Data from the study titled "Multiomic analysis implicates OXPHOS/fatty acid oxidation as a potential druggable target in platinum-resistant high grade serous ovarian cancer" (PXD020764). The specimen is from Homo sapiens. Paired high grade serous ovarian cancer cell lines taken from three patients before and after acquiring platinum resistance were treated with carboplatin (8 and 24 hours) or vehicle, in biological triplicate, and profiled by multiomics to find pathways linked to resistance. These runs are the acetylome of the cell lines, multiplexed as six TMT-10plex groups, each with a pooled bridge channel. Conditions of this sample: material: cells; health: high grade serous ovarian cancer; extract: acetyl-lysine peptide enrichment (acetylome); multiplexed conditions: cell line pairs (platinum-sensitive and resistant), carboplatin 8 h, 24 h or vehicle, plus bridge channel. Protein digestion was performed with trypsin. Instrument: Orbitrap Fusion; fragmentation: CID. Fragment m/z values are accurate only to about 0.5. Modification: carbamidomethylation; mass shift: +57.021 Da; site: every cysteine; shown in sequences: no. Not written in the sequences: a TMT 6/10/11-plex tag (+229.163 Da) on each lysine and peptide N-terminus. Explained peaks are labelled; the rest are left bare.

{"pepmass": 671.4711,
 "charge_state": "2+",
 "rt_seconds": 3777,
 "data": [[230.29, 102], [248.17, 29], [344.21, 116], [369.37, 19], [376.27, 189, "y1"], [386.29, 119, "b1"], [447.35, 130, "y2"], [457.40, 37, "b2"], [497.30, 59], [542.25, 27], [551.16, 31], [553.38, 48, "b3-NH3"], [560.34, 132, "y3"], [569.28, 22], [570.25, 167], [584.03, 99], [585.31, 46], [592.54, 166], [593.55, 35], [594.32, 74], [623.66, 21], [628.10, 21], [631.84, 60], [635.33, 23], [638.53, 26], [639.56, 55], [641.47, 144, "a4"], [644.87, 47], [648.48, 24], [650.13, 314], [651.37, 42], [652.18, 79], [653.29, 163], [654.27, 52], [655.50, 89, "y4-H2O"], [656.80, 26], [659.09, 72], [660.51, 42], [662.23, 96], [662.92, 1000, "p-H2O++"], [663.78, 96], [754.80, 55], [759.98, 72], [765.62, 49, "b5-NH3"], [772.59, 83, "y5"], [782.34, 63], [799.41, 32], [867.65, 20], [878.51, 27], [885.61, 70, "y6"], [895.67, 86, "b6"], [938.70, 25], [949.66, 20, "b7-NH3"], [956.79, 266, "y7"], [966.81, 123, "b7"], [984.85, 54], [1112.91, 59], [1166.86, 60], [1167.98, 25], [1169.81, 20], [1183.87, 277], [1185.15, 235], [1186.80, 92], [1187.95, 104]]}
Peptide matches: {"RALVILAK": "99%"}
PTMs: only the fixed ones
Chemical formula: C57[13C]8H118N14[15N]2O13
Calculated monoisotopic mass: 1340.9273 Da
Precursor error: +0.2 ppm
Explained intensity: 43%
Cleavages seen: 6 of 7
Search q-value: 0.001
Protein's organism: Homo sapiens
Precursor neutral mass: 1340.928 Da
Order taken from the database: V4-I5